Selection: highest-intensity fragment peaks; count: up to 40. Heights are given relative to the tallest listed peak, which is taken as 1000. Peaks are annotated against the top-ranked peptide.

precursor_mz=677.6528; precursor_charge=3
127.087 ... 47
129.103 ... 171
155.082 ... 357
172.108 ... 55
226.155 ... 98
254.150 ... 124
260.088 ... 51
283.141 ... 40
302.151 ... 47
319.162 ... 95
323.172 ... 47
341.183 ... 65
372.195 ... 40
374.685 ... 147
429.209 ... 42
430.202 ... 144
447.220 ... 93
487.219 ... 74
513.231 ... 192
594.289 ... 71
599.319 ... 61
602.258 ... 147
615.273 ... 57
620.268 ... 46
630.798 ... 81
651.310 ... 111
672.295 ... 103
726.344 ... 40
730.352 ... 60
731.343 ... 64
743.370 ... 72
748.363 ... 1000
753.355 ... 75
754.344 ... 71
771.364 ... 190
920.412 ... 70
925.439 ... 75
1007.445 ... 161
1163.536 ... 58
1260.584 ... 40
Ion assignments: 748.363 = y7+; 155.082 = int PG; 513.231 = int PGVSGD; 771.364 = b8+; 129.103 = y1-H2O+; 1007.445 = y10+; 602.258 = int PGFQGD; 374.685 = y7++; 254.150 = int GVP; 651.310 = y6+; 672.295 = b7+; 319.162 = y3+; 447.220 = y4+; 630.798 = y13++; 753.355 = b8-H2O+; 925.439 = b10+; 487.219 = b5+; 743.370 = a8+; 754.344 = b8-NH3+; 594.289 = y5+; 920.412 = y9+; 341.183 = int PGVS; 731.343 = y7-NH3+; 730.352 = y7-H2O+; 1163.536 = y12+; 615.273 = b6+; 260.088 = int SGD; 127.087 = int PG-CO; 302.151 = int PGF; 429.209 = y4-H2O+; 283.141 = b3-H2O+; 1260.584 = y13+
Peptide candidates: {"GDKGEQGVPGVSGDPGFQGDK": "confident, 99%"}
Theoretical neutral mass: 2029.9341 Da; Matched intensity: 88%; Precursor neutral mass: 2029.937 Da

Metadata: Recorded for this sample: run type: standard. MS2 fragmentation method: HCD. Material: synthetic peptides.